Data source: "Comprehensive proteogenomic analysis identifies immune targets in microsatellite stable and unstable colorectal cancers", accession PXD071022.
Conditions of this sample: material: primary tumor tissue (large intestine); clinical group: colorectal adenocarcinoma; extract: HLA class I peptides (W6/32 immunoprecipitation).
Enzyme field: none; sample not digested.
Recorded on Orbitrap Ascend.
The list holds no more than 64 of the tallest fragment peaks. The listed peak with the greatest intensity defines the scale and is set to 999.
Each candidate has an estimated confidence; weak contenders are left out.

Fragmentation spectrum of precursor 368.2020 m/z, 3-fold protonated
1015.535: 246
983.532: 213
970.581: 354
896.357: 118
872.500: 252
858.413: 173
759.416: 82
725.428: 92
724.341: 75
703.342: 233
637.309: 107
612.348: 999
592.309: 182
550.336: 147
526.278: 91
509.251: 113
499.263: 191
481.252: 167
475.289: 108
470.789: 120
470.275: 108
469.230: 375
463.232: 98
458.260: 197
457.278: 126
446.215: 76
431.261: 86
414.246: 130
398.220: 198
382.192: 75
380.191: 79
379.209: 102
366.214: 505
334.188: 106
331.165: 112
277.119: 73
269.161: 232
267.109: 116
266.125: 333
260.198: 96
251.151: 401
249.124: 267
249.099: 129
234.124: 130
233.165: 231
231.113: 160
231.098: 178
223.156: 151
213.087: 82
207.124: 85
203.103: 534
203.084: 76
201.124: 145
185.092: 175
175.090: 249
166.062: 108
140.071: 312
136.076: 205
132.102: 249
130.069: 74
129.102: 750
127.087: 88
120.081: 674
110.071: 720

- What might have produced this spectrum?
  TEFLHQSKL 99%

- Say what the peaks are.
  110.071 (immonium H), 120.081 (immonium F), 132.102 (y1), 203.103 (a2), 213.087 (b2-H2O), 231.098 (b2), 260.198 (y2), 379.209 (int LHQ), 398.220 (int FLH), 457.278 (y4-H2O), 458.260 (y4-NH3), 475.289 (y4), 481.252 (int HQSK), 526.278 (int FLHQ), 612.348 (y5), 725.428 (y6), 872.500 (y7), 983.532 (y8-H2O)

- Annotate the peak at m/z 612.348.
  m/z 612.348 is due to y5, that is, the last 5 residues (HQSKL), charge 1+.

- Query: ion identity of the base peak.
  That's y5 at m/z 612.348, in other words the last 5 residues (HQSKL), charge 1+.